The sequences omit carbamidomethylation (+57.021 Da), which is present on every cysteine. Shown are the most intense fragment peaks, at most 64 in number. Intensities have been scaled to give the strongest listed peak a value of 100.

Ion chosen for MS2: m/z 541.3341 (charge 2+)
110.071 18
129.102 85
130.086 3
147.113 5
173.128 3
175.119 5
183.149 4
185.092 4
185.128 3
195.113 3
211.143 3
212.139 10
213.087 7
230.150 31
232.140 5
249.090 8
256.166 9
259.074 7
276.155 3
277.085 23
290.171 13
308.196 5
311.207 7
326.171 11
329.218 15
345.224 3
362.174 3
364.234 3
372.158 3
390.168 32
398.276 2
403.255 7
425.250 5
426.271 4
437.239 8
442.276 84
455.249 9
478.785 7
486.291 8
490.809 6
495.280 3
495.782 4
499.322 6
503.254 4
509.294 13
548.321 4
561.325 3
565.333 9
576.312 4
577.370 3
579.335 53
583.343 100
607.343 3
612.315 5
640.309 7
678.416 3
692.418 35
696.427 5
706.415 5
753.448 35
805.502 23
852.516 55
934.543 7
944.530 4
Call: TKVGLPPLEK (0.99)
Formula: C50H88N12O14
Calculated mass: 1080.6543 Da
Share of listed intensity explained: 47%
Backbone bonds with an ion: 8 of 9
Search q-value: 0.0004
Protein's organism: Homo sapiens
Neutral mass: 1080.654 Da
Identified fragments:
mz,ion
129.102,y1-H2O+
130.086,y1-NH3+
147.113,y1+
212.139,b2-H2O+
230.150,b2+
276.155,y2+
308.196,int LPP
311.207,b3-H2O+
329.218,b3+
398.276,int KVGL
437.239,int PPLE
486.291,y4+
490.809,y9++
499.322,b5+
565.333,y5-H2O+
583.343,y5+
678.416,y6-H2O+
696.427,y6+
753.448,y7+
852.516,y8+
Likely also present: M[Oxidation]ELLHPLGR/2 at m/z 541.29, with y1+ 175.119, y2+ 232.140, b2+ 277.085, y3+ 345.224, b3+ 390.168, y4+ 442.276, b4+ 503.254, y5+ 579.335, b5+ 640.309, y6+ 692.418, y7+ 805.502, y8+ 934.543

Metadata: The sample was obtained from Homo sapiens. Conditions of this sample: material: right atrium biopsy; clinical group: mitral valve regurgitation; fraction: 1. Digestion was done with trypsin. Which instrument and fragmentation? Q Exactive and HCD.